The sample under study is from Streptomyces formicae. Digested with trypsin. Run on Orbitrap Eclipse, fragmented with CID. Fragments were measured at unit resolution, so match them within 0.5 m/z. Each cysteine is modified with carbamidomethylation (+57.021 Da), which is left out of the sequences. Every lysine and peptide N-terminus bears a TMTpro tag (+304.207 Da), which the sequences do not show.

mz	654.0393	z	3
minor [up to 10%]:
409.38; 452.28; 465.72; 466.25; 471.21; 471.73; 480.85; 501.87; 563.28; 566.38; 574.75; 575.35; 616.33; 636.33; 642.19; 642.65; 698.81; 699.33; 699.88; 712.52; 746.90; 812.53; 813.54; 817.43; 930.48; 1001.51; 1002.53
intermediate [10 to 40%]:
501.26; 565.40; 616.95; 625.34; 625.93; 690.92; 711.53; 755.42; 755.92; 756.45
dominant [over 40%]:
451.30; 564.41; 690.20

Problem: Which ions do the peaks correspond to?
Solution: 451.30 is y1 | 452.28 is y1 iso1 | 465.72 is b6 2+ | 501.26 is b7 2+ | 564.41 is y2 | 565.40 is y2 iso1 | 574.75 is b8 2+ | 616.33 is b9-H2O 2+ | 625.34 is b9 2+ | 690.20 is b10-H2O 2+ | 699.33 is b10 2+ | 711.53 is y3 | 712.52 is y3 iso1 | 755.42 is b11 2+ | 812.53 is y4 | 817.43 is b5 | 930.48 is b6 | 1001.51 is b7 | 1002.53 is b7 iso1

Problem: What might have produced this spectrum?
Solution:
1. ADNPDLAFTFIK - high

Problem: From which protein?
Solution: N-Acetyl-D-glucosamine ABC transport system, sugar-binding protein (KY5_5558c, A0A291QGC8), residues 343 to 354.

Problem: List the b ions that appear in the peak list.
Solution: b5, b6, b7, b8, b9, b10 and b11.